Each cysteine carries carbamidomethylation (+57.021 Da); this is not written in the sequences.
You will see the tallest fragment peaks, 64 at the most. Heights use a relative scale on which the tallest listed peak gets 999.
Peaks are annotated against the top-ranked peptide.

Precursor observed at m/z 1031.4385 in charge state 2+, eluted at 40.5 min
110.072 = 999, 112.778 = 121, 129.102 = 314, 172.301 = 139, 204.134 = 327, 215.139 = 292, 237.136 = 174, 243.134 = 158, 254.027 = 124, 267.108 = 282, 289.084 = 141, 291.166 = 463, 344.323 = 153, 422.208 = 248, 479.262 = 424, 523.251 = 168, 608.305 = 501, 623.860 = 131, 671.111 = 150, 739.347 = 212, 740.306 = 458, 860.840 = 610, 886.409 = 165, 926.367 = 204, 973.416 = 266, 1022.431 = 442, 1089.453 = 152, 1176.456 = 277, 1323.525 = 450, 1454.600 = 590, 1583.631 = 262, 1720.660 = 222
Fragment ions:
204.134: y2
291.166: y3
422.208: y4
523.251: y5
740.306: y7
926.367: y9
1089.453: y10
1176.456: y11
1323.525: y12
1454.600: y13
1583.631: y14
1720.660: y15
860.840: y15^2+
243.134: b2
479.262: b4
608.305: b5
739.347: b6
886.409: b7
129.102: y1-H2O
215.139: a2
1022.431: precursor-H2O^2+
237.136: internal VH
267.108: internal HE
110.072: immonium H
Interpretation: EIVHEMFSYADGCTMSGK, 0.99
Modifications: only the fixed ones
Chemical formula: C87H132N22O30S3
Share of listed intensity explained: 87%
Bond coverage: 13 of 17

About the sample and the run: Digested with trypsin. Measured on Q Exactive HF (HCD).